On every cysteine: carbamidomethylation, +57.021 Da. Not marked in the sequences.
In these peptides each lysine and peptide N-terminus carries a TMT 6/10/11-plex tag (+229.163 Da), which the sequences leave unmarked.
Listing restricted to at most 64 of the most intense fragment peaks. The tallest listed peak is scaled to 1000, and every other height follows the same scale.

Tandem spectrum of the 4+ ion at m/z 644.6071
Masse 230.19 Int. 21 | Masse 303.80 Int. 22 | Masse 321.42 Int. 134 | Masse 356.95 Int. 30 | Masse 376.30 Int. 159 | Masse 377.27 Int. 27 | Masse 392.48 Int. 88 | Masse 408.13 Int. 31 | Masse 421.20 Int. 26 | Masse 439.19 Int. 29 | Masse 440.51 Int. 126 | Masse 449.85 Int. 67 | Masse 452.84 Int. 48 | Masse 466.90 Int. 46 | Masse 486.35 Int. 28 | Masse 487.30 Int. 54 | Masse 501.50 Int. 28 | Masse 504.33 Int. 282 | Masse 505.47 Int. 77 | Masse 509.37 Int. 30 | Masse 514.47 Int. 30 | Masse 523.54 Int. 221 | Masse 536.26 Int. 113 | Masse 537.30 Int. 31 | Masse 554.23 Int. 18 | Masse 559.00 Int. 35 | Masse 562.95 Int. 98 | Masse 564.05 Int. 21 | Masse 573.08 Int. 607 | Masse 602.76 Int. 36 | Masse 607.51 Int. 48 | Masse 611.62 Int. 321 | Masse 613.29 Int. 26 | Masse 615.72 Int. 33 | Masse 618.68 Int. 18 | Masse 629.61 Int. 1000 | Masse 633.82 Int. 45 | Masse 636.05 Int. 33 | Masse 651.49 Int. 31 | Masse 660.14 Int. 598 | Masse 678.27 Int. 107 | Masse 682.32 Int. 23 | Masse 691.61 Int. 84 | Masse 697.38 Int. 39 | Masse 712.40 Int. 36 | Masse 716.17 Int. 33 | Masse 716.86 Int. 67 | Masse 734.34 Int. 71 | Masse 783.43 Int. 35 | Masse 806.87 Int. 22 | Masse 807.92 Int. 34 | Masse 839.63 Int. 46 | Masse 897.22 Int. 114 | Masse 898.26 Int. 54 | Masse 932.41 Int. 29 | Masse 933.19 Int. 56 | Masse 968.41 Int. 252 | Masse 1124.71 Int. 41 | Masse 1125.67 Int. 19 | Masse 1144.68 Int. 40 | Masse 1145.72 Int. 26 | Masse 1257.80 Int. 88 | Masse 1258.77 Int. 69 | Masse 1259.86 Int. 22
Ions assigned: 376.30 y_1 | 504.33 y_2 | 321.42 y_3^2 | 712.40 y_4 | 783.43 y_5 | 392.48 y_5^2 | 449.85 y_6^2 | 1124.71 y_8 | 562.95 y_8^2 | 611.62 y_9^2 | 660.14 y_10^2 | 440.51 y_10^3 | 466.90 b_6^2 | 523.54 b_7^2 | 1144.68 b_8 | 573.08 b_8^2 | 1257.80 b_9 | 629.61 b_9^2 | 678.27 b_10^2 | 839.63 b_13^2 | 897.22 b_14^2 | 968.41 b_16^2 | 691.61 b_17^3 | 486.35 y_2-H2O | 487.30 y_2-NH3 | 377.27 y_1 M+1 | 505.47 y_2 M+1 | 1125.67 y_8 M+1 | 1145.72 b_8 M+1 | 1258.77 b_9 M+1
Likeliest peptide: RPTSCTLVLPPPEDAAHQK
Posterior probability: 0.99
Alternatives: n/a
Modified residues: only the fixed ones | Theoretical neutral mass: 2574.3994 Da | Precursor error: -0.0 ppm | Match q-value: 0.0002 | Precursor neutral mass: 2574.399 Da

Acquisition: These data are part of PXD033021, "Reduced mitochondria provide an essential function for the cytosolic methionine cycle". The biological material was derived from Paratrimastix pyriformis. The study maps the subcellular proteome of the free-living anaerobic flagellate Paratrimastix pyriformis, which has reduced mitochondria, using LOPIT. Differential centrifugation fractions were TMT-labelled, pooled into one multiplex and split into high-pH reversed-phase fractions, to assign proteins to organelles including those of one-carbon folate metabolism. Sample details: material: cells; tmt channels: differential centrifugation subcellular fractions (LOPIT). Digest: trypsin. Peptides were fragmented with CID and the spectra were recorded on Orbitrap Fusion. Fragments were measured at unit resolution, so match them within 0.5 m/z.